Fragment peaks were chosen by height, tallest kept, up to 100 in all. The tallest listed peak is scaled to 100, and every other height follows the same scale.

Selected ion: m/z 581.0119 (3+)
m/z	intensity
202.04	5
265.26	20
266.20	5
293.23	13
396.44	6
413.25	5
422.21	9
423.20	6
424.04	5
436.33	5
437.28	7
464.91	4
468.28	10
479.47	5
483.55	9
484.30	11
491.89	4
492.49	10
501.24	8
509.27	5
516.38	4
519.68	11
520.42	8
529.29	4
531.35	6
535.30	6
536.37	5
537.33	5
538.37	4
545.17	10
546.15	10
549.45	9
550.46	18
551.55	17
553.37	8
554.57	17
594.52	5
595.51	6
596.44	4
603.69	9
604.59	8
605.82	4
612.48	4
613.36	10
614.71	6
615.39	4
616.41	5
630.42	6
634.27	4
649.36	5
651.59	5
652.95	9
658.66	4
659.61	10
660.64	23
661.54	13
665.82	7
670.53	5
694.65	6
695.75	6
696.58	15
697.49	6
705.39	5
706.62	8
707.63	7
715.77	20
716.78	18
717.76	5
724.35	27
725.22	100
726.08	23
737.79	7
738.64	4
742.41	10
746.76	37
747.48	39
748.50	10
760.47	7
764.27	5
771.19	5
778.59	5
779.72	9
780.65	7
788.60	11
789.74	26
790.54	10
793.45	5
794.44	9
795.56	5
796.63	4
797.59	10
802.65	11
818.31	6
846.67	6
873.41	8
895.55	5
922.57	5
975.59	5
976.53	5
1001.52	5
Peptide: YEEIVK(+4.03)EVSTYIK(+4.03)K(+4.03) 99%
Calculated monoisotopic mass: 1740.0099 Da
Mass error: +2.3 ppm
Explained intensity: 29%
Cleavages seen: 9 of 13
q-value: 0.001
Neutral mass: 1740.014 Da
Order not shown by the fragments: S9-Y11, I12-K14
Ions assigned: 265.26 is a(2) or y(2)-H2O, 293.23 is b(2), 396.44 is y(3), 422.21 is b(3), 535.30 is b(4), 554.57 is y(9)^2, 616.41 is b(5)-H2O, 634.27 is b(5), 660.64 is y(5) or y(11)^2, 725.22 is y(12)^2, 747.48 is y(6), 789.74 is y(13)^2, 846.67 is y(7), 895.55 is b(7), 975.59 is y(8)

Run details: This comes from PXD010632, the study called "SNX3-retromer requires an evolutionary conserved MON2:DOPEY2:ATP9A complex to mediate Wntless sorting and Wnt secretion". Sample: Homo sapiens. Experimental condition: strain: RPE-1; material: cell lysate; extract: GFP nanotrap immunoprecipitation; silac channels: GFP (light), GFP-SNX3 (medium), GFP-SNX12 (heavy). Digestion: trypsin. The instrument was LTQ Orbitrap Velos, and the fragmentation method was CID. Fragment tolerance: 0.5 m/z.